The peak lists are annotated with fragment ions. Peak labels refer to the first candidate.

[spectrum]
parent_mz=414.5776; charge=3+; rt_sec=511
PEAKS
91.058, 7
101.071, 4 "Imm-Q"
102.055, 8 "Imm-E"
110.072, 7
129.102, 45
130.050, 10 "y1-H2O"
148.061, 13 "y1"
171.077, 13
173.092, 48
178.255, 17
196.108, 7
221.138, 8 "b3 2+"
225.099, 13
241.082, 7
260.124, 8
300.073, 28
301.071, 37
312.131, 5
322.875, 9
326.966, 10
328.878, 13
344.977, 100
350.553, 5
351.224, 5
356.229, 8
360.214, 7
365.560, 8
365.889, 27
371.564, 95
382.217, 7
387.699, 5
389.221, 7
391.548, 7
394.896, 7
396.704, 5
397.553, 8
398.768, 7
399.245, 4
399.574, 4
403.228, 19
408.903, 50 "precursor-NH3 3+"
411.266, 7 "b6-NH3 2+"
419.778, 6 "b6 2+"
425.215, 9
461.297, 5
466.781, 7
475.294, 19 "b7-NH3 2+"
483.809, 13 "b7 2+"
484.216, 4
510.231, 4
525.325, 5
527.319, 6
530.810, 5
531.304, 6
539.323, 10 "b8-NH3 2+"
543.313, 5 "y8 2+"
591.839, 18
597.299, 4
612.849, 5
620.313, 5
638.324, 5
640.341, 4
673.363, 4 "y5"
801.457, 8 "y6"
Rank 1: RQRKIRQQE (confidence 0.99)
Modifications: none
Chemical formula: C50H92N22O15
Theoretical neutral mass: 1240.7113 Da
Error: -0.2 ppm
Matched intensity: 19%
Bonds covered: 6 of 8
Organism: Homo sapiens
Observed mass: 1240.711 Da
Residues whose order the peaks leave open: Q2-R3, I5-R6

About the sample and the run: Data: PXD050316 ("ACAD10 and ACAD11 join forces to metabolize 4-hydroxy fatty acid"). Material from Homo sapiens was analysed. The sample: material: cell lysate affinity pull-down; extract: anti-HA pull-down. The enzyme used for digestion was Glu-C. The mass spectrometer used was Orbitrap Fusion Lumos, with HCD as the fragmentation method.